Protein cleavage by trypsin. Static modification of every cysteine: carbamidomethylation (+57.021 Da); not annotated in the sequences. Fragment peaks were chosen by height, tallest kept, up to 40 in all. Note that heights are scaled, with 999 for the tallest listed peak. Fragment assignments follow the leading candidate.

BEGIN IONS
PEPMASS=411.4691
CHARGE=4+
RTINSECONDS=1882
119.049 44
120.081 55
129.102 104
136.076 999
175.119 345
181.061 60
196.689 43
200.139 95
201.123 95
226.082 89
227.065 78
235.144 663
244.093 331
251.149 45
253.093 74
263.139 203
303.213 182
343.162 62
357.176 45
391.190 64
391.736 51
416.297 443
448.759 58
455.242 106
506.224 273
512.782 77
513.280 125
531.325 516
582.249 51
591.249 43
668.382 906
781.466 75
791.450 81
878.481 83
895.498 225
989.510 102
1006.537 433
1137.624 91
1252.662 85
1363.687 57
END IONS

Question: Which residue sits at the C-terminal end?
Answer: Arginine, i.e. R.

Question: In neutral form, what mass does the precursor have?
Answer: 1641.847 Da, which is the difference m/z − 1.00728 multiplied by 4.

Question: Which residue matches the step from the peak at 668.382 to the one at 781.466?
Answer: A residue mass of 113.084, that of leucine or isoleucine (L/I), matches the observed gap of 113.084.

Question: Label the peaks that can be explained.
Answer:
m/z 136.076: Imm-Y
m/z 668.382: y5
m/z 235.144: a2
m/z 531.325: y4
m/z 416.297: y3
m/z 1006.537: y8-18
m/z 175.119: y1
m/z 244.093: int(QD)
m/z 506.224: b4
m/z 263.139: b2
m/z 303.213: y2
m/z 200.139: y3-17^2
m/z 1252.662: y10
m/z 878.481: y7-17
m/z 512.782: y8^2
m/z 781.466: y6
m/z 253.093: int(HD)
m/z 343.162: int(VQD)
m/z 1363.687: y11-17
m/z 251.149: int(LH)
m/z 357.176: int(QDL)

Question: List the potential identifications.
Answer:
#1 YVQDLENLHDLKR [very strong]

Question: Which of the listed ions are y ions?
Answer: y1, y2, y3, y4, y5, y6, y8 and y10.

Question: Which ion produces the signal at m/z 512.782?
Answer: You are looking at y8^2 at m/z 512.782, which corresponds to the last 8 residues (ENLHDLKR), charge 2+.

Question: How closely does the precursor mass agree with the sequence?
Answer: The m/z calculates to 411.4691, so the error is -0.1 ppm.

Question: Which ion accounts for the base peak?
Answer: Identity of m/z 136.076: Imm-Y - the immonium ion of tyrosine.